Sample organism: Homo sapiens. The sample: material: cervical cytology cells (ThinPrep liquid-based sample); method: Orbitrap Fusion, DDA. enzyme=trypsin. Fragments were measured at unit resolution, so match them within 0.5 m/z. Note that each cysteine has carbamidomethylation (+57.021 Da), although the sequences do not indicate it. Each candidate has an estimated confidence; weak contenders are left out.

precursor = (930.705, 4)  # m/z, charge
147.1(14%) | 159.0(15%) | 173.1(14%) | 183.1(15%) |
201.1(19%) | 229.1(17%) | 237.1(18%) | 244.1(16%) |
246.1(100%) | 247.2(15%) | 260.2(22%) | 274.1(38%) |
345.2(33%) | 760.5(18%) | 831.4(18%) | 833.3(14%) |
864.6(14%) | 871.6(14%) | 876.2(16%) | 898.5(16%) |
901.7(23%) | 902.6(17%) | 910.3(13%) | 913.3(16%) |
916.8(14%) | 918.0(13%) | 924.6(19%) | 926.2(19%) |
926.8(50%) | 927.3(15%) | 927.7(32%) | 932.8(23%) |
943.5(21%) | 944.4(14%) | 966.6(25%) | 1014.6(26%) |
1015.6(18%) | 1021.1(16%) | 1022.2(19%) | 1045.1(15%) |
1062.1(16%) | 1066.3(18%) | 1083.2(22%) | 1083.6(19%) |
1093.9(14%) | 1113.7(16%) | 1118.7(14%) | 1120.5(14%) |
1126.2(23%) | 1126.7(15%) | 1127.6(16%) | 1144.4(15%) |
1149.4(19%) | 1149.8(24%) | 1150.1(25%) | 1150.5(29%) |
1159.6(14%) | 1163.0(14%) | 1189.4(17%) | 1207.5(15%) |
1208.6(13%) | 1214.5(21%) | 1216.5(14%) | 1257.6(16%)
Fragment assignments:
246.1: a2
274.1: b2
345.2: b3
1149.8: y32+++
1126.2: y31+++
260.2: y2
1083.2: y30+++
1066.3: y19++
831.4: y7 or b8
760.5: y6
913.3: b9-NH3
1045.1: y29+++
159.0: imm W
147.1: y1
Proposed peptide: CLAENAGDVAFVKDVTVLQNTDGNNNEAWAKDLK
Confidence in the match: highly likely
Molecular formula: C159H251N45O56S
Monoisotopic mass: 3718.7897 Da
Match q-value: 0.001
From protein: Lactotransferrin (LTF, P02788)
Residues: 553-586
Taxon: Homo sapiens
Residues the ladder does not order: C1-L2, A6-V15, T16-A28, W29-D32